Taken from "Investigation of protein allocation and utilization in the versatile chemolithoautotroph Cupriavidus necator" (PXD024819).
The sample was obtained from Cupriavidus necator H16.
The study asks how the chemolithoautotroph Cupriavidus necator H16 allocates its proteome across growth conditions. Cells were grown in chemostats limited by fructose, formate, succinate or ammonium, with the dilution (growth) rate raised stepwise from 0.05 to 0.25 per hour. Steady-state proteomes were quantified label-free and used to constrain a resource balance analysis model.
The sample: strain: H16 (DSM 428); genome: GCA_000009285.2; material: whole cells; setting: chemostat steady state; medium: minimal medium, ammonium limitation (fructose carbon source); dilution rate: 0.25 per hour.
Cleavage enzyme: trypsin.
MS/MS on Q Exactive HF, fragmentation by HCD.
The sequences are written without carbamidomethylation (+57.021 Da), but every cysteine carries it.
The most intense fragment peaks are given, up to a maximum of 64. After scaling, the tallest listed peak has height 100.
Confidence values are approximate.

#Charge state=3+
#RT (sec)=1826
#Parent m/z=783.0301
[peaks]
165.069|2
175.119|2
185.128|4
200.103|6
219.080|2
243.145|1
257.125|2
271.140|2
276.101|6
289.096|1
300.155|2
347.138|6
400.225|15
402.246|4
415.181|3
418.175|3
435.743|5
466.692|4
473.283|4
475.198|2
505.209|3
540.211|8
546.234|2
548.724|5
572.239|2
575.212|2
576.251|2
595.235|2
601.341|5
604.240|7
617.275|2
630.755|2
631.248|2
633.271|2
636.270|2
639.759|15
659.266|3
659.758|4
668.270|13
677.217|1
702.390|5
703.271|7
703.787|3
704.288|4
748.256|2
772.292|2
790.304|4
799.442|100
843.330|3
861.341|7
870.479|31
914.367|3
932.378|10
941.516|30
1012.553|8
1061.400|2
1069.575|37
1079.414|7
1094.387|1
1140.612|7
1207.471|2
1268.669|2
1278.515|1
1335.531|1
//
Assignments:
175.119	y1
402.246	y4
473.283	y5
601.341	y6
702.390	y7
799.442	y8
400.225	y8²⁺
870.479	y9
435.743	y9²⁺
941.516	y10
1012.553	y11
1069.575	y12
1140.612	y13
1268.669	y14
185.128	b2
300.155	b3
415.181	b4
575.212	b5
703.271	b6
790.304	b7
861.341	b8
932.378	b9
1079.414	b10
1207.471	b11
1278.515	b12
1335.531	b13
772.292	b7-H2O
843.330	b8-H2O
914.367	b9-H2O
1061.400	b10-H2O
200.103	int. QA
219.080	int. AM[+15.9949]
257.125	int. QAG
271.140	int. AGAA
276.101	int. M[+15.9949]Q
289.096	int. CQ
347.138	int. AM[+15.9949]Q
418.175	int. AAM[+15.9949]Q
Peptide call: LADDCQSAAM[+15.9949]QAGAAAPTQAGGLR, probability 99%
Molecular formula: C93H155N31O36S2; Calculated mass: 2346.0692 Da; Precursor mass error: -0.3 ppm; Bonds covered: 20 of 23; Protein match: Hypothetical membrane associated protein (H16_A2637, Q0K8F2); Organism: Cupriavidus necator